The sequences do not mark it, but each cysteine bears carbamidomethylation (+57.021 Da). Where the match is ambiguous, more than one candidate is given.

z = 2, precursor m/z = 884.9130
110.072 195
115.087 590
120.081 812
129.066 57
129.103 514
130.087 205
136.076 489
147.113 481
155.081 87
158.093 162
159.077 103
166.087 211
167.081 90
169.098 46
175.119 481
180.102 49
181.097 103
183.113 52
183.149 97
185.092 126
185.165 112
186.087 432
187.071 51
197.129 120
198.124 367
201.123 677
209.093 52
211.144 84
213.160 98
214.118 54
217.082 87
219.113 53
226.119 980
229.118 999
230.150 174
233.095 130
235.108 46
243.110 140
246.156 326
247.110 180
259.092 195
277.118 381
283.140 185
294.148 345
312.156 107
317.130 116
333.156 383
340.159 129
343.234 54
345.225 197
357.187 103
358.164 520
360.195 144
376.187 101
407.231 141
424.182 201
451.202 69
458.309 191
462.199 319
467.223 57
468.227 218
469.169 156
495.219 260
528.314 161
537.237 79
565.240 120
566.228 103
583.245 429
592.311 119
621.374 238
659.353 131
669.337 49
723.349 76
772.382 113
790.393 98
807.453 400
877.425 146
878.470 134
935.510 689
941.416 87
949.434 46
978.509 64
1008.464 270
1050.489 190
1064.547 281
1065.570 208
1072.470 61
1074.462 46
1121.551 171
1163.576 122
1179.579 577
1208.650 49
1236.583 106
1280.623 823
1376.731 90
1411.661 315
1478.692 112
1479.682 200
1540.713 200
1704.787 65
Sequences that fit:
1. VEEMTDEGAWYLVAR (very strong)
Modified residues: none; Chemical formula: C78H117N19O26S; Calculated mass: 1767.8138 Da; Error: -1.3 ppm; Matched intensity: 35%; Bond coverage: 12 of 14; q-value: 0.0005; Observed mass: 1767.811 Da; Residues the ladder does not order: V1-E2, G8-A9
Interpreted peaks: {"imm. Y": 136.076, "y1-NH3": 158.093, "y1": 175.119, "a2": 201.123, "b2": 229.118, "y2": 246.156, "y3": 345.225, "b3": 358.164, "y4": 458.309, "y5": 621.374, "y6": 807.453, "y8": 935.510, "y9": 1064.547, "y10": 1179.579, "y11": 1280.623, "y12": 1411.661, "y13": 1540.713}

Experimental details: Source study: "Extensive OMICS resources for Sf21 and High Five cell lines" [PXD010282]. Species in the dataset: Spodoptera frugiperda and Trichoplusia ni. Recorded for this sample: strain: Sf21; material: cells; extract: tryptic peptides, high pH reversed-phase prefractionated; method: MaxQuant Andromeda peak list, HCD FTMS. Digested with trypsin. The peak lists were processed by MaxQuant, which moves fragments of known charge to their 1+ m/z.